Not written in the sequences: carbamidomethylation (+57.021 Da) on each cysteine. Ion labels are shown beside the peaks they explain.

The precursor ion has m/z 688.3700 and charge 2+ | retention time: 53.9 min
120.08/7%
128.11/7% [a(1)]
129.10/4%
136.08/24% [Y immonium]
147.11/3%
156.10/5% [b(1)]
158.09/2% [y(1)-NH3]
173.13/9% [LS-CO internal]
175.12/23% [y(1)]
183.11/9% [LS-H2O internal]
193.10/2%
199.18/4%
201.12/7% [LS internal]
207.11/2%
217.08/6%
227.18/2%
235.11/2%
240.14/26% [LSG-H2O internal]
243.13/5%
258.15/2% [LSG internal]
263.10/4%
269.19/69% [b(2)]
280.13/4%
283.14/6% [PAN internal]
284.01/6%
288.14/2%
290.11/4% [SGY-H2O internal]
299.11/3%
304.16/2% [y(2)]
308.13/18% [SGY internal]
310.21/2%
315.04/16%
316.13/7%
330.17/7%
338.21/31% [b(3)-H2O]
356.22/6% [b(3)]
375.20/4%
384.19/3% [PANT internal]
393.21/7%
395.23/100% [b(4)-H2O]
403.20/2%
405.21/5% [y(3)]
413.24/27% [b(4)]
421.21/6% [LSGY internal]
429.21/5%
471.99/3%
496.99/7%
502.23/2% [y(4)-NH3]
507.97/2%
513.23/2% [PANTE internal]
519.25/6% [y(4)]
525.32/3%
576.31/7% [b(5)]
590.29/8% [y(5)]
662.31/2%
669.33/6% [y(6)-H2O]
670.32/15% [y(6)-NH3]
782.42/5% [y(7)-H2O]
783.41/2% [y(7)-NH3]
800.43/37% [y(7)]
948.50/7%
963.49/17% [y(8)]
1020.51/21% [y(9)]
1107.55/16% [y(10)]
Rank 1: [+42.0106]-LLSGYLPANTER
Conf.: 0.90
Chemical formula: C61H98N16O20
Theoretical neutral mass: 1374.7143 Da
Precursor mass error: +8.1 ppm
Intensity explained: 81%
Protein match: TBC1 domain family member 22B (TBC1D22B, Q9NU19)
Residues the ladder does not order: L6-P7

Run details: Sample from Homo sapiens. Digest: trypsin. The fragments were produced by HCD.